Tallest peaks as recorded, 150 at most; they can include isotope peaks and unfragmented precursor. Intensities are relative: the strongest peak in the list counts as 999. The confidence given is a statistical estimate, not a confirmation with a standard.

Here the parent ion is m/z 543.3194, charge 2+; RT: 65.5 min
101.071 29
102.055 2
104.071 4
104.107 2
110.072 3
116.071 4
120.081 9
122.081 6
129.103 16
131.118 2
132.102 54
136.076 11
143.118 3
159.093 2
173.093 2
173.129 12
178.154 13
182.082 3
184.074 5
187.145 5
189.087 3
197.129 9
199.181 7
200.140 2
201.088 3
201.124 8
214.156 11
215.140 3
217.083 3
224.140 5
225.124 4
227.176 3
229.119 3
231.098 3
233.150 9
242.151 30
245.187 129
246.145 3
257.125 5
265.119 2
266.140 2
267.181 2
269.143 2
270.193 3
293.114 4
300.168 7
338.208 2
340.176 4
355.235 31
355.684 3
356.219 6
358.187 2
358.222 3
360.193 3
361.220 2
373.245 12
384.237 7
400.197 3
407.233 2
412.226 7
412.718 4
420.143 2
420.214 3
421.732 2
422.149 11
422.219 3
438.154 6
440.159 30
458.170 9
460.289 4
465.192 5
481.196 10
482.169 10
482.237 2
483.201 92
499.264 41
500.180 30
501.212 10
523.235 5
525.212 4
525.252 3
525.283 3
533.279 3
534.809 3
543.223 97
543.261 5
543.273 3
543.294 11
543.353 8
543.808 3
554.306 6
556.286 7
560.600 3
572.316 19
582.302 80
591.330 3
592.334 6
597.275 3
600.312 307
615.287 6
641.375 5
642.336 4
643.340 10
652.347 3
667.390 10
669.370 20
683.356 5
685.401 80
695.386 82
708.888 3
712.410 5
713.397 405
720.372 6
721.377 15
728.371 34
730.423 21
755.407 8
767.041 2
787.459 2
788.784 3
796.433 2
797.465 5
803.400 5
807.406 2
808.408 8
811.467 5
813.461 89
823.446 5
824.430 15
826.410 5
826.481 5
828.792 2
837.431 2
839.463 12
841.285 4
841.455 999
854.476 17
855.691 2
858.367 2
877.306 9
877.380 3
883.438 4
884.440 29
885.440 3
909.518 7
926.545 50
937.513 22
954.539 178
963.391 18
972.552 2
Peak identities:
101.071 Imm-Q
132.102 y1
187.145 internal-TI-28
189.087 internal-DT-28
197.129 internal-TI-18
214.156 internal-IQ-28
215.140 internal-TI
217.083 internal-DT
227.176 y2-18
242.151 internal-IQ
245.187 y2
270.193 b2
355.235 y3-18
356.219 y3-17
373.245 y3
384.237 b3
412.226 b7-18^2+
412.718 b7-17^2+
482.237 b4-17
499.264 b4
534.809 parent-17^2+
572.316 a5
582.302 b5-18
600.312 b5
685.401 a6
695.386 b6-18
713.397 b6
813.461 a7
823.446 b7-18
824.430 b7-17
841.455 b7
926.545 a8
937.513 b8-17
954.539 b8
Candidate sequences: {"RLNDTIQLL": 0.99}
Error: +0.2 ppm | Matched intensity: 75% | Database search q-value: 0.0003 | Protein: E3 ubiquitin-protein ligase UHRF1 (UHRF1, Q96T88) | Observed mass: 1084.624 Da | Order not fixed by the main ion series: R1-L2
Likely interfering peptide: SLYEMVSRV [z=2] - b2 201.124, y3 361.220, y4 460.289, y5 591.330, y6 720.372, y7 883.438

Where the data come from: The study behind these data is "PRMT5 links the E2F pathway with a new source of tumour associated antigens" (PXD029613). The sample was prepared from Homo sapiens. Sample conditions: strain: HCT116; material: colon cancer cells. No protease was added before measurement. The peptides were measured on Orbitrap Fusion Lumos.